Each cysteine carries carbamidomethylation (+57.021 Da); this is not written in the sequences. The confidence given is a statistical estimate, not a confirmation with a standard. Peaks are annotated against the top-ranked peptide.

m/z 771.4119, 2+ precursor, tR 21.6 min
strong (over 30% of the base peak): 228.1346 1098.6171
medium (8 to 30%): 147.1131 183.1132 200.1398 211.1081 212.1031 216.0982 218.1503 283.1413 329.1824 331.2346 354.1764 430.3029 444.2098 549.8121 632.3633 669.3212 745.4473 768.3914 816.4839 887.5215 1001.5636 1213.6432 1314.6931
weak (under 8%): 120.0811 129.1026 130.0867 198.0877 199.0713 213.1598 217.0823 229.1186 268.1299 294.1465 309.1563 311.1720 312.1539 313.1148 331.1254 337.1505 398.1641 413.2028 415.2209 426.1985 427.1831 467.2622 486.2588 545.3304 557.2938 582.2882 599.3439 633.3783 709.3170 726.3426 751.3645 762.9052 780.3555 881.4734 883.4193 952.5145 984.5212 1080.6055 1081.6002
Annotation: 1098.6171 is y11, 228.1346 is b2, 816.4839 is y8, 745.4473 is y7, 549.8121 is y11 2+, 632.3633 is y6, 211.1081 is b2-NH3, 887.5215 is y9, 1001.5636 is y10, 1213.6432 is y12, 1314.6931 is y13, 444.2098 is b4, 218.1503 is y2, 216.0982 is internal NT, 212.1031 is internal PN, 283.1413 is internal PNA, 331.2346 is y3, 430.3029 is y4, 329.1824 is b3, 200.1398 is a2, 354.1764 is internal PNAA, 147.1131 is y1, 311.1720 is b3-H2O, 331.1254 is internal NTD, 426.1985 is b4-H2O, 545.3304 is y5, 467.2622 is internal PNAAL, 129.1026 is y1-H2O, 313.1148 is internal NTD-H2O, 427.1831 is b4-NH3, 1081.6002 is y11-NH3, 199.0713 is internal TD-H2O, 198.0877 is internal NT-H2O, 130.0867 is y1-NH3, 762.9052 is p-NH3 2+, 312.1539 is b3-NH3, 780.3555 is b8-NH3, 217.0823 is internal TD, 1080.6055 is y11-H2O, 726.3426 is b7, 709.3170 is b7-NH3, 213.1598 is internal VL, 415.2209 is internal LSDV
Peptide: LNTDPNAALSDVLAK, secure, 99%
PTMs: none | Precursor mass error: -0.3 ppm | Backbone bonds with an ion: 13 of 14 | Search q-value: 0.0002 | Species: Vibrio cholerae | Measured neutral mass: 1540.809 Da | Order not shown by the fragments: L1-N2

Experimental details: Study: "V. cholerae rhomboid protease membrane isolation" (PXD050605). The sample comes from Vibrio cholerae O1 biovar El Tor str. N16961. Membrane fractions of Vibrio cholerae wild type, a glpG deletion mutant and an rssP insertion mutant were compared by label-free proteomics. The aim was to find proteins that need the rhomboid proteases GlpG or RssP for membrane localization. Experimental condition: strain: N16961; material: membrane fraction; fraction: gel band 10. The digestion used trypsin. Acquired on Orbitrap Fusion Lumos.